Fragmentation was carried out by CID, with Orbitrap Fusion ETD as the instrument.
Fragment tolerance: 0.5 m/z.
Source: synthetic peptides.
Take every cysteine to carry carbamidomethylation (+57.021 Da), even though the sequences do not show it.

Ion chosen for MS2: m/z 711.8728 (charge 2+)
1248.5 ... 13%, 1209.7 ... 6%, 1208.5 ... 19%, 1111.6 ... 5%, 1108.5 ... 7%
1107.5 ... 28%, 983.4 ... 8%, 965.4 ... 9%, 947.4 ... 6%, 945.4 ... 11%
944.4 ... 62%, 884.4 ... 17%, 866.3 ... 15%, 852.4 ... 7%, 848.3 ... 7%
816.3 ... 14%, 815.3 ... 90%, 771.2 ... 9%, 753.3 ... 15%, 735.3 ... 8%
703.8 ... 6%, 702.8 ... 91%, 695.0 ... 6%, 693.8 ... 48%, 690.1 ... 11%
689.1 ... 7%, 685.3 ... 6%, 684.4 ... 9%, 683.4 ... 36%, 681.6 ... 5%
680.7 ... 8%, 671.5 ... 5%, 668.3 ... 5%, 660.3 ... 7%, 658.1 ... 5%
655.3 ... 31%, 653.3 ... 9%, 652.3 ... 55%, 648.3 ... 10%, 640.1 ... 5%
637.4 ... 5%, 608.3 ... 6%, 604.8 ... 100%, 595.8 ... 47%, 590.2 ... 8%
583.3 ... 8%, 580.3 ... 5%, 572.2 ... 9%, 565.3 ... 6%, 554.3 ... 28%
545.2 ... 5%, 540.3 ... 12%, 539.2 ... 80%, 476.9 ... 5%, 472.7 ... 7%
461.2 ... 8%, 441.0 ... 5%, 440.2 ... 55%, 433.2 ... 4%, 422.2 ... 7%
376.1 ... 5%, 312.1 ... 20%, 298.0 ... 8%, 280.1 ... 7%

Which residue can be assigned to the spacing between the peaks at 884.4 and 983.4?
The observed gap, 99.0, agrees with the residue mass of valine (V), 99.1.

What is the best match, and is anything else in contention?
LTTYEYIVQHR
Chance of being right: 99%

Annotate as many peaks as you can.
b(3)-H2O 298.0, y(2) 312.1, y(3)-H2O 422.2, y(3) 440.2, y(3) isotope 441.0, b(4)-H2O 461.2, y(7)++ 472.7, y(4) 539.2, y(4) isotope 540.3, y(8)-H2O++ 545.2, y(8)++ 554.3, a(5) 580.3, b(5)-H2O 590.2, y(9)-H2O++ 595.8, y(9)++ 604.8, b(5) 608.3, y(5) 652.3, y(5) isotope 653.3, y(10)++ 655.3, precursor-H2O++ 702.8, b(6)-H2O 753.3, b(6) 771.2, y(6) 815.3, y(6) isotope 816.3, b(7)-H2O 866.3, b(7) 884.4, y(7) 944.4, y(7) isotope 945.4, b(8)-H2O 965.4, b(8) 983.4, y(8) 1107.5, y(8) isotope 1108.5, b(9) 1111.6, y(9) 1208.5, y(9) isotope 1209.7, b(10) 1248.5

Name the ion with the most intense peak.
At m/z 604.8 the ion is y(9)++, which denotes the last 9 residues (TYEYIVQHR), charge 2+.

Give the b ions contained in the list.
b5, b6, b7, b8, b9 and b10.

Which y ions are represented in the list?
y2, y3, y4, y5, y6, y7, y8, y9 and y10.